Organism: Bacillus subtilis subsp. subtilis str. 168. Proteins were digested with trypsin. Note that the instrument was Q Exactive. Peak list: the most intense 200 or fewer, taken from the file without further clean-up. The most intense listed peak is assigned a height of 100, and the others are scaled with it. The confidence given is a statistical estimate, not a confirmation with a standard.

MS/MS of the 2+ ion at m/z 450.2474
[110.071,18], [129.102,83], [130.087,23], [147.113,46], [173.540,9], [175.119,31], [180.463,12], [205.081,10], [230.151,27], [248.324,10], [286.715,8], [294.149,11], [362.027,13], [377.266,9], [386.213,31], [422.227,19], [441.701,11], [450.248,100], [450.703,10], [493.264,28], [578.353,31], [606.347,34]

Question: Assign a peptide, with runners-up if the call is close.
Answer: RQHAIM[Oxidation]K
Chance of being right: 99%
Not ruled out: -

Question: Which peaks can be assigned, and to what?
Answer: y(1) 147.113 | y(2) 294.149 | b(3) 422.227 | b(4) 493.264 | b(5) 606.347 | y(1)-H2O 129.102 | y(1)-NH3 130.087 | y(2)-CH4SO 230.151 | a(5) 578.353 | precursor²⁺ 450.248 | Imm-H 110.071

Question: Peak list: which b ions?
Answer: b3, b4 and b5.

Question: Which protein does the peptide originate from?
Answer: Asparagine--tRNA ligase (asnS, P39772), residues 125 to 131.

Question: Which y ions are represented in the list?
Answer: y1 and y2.